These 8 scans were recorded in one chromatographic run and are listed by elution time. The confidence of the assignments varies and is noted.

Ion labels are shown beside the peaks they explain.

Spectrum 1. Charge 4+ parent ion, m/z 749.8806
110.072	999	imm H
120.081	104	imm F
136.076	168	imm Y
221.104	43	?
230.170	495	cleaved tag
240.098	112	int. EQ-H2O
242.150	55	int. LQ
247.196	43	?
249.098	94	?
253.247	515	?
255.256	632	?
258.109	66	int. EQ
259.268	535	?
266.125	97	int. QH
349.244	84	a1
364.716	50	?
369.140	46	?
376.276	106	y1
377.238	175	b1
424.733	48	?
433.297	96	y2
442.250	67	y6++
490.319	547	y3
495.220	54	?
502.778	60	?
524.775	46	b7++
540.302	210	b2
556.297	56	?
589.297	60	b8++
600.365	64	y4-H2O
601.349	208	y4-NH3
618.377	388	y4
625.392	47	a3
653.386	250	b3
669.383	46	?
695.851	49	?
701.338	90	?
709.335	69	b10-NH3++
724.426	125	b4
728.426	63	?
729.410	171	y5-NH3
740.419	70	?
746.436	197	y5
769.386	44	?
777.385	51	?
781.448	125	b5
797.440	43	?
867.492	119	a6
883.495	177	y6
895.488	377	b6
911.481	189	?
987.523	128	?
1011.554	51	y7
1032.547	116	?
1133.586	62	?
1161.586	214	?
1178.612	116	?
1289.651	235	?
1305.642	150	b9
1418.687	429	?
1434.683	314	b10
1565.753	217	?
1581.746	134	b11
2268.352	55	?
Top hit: (+229.16)-FYLAGNH(+15.99)EQEFLQYQHQQGGK(+229.16) 0.55; else none of these 0.45
Observed mass: 2995.493 Da

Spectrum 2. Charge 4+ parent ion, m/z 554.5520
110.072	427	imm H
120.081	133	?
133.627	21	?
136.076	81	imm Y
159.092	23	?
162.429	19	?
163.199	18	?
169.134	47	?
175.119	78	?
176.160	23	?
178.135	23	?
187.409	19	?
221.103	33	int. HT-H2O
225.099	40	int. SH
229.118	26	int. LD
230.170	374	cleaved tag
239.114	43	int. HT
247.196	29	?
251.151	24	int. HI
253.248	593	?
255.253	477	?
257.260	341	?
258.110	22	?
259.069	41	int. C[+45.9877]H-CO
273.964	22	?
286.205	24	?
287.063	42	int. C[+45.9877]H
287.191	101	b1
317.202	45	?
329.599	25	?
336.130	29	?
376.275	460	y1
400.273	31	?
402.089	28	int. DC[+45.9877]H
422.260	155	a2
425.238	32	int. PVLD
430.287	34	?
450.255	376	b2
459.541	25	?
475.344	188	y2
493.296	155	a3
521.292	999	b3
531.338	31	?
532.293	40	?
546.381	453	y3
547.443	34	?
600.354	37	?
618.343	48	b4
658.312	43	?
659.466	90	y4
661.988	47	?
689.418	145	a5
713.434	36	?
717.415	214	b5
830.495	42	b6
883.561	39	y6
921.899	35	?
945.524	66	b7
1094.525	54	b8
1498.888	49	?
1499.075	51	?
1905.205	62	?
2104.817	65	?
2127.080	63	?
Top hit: [+229.1629]-GYAPVLDC[+45.9877]HTSHIAVK[+229.1629] 0.90
Observed mass: 2214.179 Da

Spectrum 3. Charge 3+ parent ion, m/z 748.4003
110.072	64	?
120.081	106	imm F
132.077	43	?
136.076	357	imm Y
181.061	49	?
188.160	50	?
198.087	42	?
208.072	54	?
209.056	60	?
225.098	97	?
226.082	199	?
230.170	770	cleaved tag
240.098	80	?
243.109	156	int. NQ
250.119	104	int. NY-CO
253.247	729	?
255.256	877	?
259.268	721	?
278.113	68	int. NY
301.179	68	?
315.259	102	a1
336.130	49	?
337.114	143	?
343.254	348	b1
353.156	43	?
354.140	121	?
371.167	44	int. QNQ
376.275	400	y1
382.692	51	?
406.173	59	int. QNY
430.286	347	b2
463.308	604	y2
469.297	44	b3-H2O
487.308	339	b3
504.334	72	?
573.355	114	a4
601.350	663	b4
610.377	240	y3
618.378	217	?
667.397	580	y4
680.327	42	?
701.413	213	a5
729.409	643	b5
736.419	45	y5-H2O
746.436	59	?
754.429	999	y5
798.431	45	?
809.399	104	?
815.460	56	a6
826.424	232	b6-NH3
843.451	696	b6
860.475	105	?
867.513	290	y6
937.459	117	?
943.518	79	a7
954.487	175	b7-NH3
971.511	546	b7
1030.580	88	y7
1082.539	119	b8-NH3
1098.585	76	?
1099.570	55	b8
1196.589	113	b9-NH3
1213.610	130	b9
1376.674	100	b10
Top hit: (+229.16)-LSGNQNQQNYLSGFSK(+229.16) 0.99
Calculated mass: 2242.1748 Da
Precursor mass error: +1.9 ppm
Intensity explained: 70%
Observed mass: 2242.179 Da

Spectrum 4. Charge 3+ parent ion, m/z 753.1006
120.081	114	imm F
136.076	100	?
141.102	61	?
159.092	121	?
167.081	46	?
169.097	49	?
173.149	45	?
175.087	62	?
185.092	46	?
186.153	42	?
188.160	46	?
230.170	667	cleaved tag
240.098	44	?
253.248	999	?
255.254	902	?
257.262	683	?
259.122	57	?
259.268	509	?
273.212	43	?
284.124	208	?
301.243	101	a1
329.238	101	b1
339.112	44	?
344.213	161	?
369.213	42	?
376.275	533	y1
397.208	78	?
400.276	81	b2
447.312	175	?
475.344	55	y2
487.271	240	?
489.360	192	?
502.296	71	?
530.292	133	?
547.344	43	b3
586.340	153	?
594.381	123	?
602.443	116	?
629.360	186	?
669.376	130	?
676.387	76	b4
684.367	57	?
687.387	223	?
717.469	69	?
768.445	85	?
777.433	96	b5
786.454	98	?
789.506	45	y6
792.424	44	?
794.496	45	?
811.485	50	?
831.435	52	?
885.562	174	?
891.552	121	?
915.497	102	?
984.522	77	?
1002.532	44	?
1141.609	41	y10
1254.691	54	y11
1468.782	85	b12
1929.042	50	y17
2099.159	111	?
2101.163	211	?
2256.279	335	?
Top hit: (+229.16)-VAFETIILAGSDGGSIVK(+229.16) with a sodium ion in place of a proton (+21.982 Da) (unlocalised) 0.40; else none of these 0.60
Observed mass: 2256.280 Da

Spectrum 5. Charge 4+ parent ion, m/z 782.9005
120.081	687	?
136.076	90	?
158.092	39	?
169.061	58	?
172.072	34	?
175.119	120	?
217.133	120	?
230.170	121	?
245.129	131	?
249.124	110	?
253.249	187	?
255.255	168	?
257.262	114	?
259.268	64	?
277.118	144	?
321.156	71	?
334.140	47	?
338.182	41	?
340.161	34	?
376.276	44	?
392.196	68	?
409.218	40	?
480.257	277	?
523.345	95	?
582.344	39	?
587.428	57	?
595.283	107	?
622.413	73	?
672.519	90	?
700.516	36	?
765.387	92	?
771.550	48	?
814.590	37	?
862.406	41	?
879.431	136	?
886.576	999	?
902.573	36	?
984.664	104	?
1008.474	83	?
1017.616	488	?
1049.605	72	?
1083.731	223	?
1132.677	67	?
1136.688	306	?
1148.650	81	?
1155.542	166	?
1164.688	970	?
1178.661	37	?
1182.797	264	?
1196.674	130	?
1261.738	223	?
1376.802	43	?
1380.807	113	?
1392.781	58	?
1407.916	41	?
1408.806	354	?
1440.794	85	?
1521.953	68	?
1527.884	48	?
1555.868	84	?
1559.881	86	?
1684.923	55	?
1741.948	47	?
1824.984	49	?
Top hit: none found
Observed mass: 3127.573 Da

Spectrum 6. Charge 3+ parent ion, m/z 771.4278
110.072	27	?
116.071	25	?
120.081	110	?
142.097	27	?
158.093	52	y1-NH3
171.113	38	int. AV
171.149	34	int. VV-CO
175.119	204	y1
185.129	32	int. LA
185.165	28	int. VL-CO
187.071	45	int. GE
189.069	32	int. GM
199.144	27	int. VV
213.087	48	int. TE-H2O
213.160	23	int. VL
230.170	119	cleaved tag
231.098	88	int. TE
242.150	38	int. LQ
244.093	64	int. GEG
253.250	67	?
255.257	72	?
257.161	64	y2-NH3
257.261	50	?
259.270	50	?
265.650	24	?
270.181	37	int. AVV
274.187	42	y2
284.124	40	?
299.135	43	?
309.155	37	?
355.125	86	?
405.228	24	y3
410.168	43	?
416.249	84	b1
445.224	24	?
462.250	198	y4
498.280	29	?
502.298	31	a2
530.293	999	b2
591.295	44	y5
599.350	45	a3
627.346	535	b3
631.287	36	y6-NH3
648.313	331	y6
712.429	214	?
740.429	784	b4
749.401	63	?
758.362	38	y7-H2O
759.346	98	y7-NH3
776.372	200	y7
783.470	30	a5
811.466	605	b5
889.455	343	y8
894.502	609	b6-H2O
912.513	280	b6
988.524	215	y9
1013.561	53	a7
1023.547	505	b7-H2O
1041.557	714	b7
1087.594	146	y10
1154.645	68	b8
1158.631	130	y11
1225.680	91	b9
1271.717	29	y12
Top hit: (+229.16)-WNPLATEIAVVLQGEGMVR 0.99
Calculated mass: 2311.2561 Da
Precursor mass error: +2.4 ppm
Intensity explained: 89%
Source protein: Cupin type-1 domain-containing protein (KIW84_024656, A0A9D5BCZ9)
Observed mass: 2311.262 Da

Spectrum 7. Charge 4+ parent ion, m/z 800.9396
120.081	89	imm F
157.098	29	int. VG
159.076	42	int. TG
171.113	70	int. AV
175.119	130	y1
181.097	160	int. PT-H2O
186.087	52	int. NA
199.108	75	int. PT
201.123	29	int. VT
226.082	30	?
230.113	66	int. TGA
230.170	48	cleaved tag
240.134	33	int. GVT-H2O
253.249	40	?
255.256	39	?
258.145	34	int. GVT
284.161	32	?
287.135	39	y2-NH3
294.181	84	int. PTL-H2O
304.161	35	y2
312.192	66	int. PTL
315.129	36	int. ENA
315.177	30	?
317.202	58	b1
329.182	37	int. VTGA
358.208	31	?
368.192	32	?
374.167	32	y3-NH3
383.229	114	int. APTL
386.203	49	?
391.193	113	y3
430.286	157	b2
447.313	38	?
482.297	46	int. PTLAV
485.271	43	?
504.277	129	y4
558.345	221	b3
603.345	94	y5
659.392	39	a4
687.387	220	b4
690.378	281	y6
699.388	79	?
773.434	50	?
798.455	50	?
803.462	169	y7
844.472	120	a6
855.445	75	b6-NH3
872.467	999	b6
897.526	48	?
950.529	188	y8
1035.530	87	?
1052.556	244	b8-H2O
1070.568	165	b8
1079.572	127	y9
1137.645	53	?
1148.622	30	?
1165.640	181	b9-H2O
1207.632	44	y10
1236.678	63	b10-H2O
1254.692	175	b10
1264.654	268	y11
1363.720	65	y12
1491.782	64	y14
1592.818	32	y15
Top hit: (+229.16)-SLQENAPTLAVVGVTGAVGQEFLSVLSER 0.99
Calculated mass: 3199.7291 Da
Precursor mass error: +0.0 ppm
Intensity explained: 88%
Source protein: aspartate-semialdehyde dehydrogenase (KIW84_070154, A0A9D4VFF3)
Observed mass: 3199.729 Da

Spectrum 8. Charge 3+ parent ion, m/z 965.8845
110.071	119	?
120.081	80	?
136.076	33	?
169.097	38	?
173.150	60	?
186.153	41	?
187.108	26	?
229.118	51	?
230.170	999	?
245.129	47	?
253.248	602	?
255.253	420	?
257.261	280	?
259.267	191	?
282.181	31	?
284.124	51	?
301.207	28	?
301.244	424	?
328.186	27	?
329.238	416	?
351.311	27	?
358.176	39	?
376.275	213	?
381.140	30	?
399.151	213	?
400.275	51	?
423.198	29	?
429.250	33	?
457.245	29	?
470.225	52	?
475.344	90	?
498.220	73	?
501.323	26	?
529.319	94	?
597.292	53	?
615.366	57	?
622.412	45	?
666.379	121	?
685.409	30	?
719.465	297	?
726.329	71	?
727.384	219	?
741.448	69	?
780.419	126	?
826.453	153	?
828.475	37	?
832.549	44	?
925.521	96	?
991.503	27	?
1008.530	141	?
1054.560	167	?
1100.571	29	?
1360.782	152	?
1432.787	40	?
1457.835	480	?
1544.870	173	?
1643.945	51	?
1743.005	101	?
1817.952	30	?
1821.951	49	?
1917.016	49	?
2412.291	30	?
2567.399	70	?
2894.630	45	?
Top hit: no reliable match
Observed mass: 2894.632 Da

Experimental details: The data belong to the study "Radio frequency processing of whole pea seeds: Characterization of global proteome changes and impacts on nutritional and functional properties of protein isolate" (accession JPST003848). organism=Lathyrus oleraceus subsp. oleraceus. Experimental condition: material: seed protein isolate. enzyme=trypsin. Mass spectrometer: Q Exactive.